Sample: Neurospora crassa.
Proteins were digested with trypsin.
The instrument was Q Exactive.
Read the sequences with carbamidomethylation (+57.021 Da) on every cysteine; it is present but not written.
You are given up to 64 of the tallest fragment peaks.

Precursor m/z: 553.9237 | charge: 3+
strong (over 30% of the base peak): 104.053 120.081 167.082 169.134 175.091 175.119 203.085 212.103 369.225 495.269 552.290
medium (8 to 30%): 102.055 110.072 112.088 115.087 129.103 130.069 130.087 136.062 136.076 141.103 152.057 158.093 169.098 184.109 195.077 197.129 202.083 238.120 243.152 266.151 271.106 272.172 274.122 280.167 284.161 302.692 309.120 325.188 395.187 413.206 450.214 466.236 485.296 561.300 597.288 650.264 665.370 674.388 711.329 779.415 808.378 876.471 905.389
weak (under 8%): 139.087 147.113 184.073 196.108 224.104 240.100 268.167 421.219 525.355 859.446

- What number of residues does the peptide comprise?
  Length: 16 residues.

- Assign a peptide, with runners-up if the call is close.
    MAAPVSEPNLGGS[Phospho]PPR (prob. 0.99)

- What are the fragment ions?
  175.12: y1 | 272.17: y2 | 369.23: y3 | 650.26: y6 | 203.09: b2 | 274.12: b3 | 158.09: y1-NH3 | 495.27: y5-H3PO4 | 552.29: y6-H3PO4 | 665.37: y7-H3PO4 | 779.42: y8-H3PO4 | 876.47: y9-H3PO4 | 175.09: a2 | 266.15: int PVS-H2O | 268.17: int APV | 284.16: int PVS | 325.19: int PNL | 413.21: int PVSE | 102.06: Imm-E | 104.05: Imm-M | 112.09: Imm-R-NH3

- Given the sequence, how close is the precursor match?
  From the calculated m/z, 553.9235, an error of +0.3 ppm follows.

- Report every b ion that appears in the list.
  b2 and b3.

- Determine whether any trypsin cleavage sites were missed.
  None present.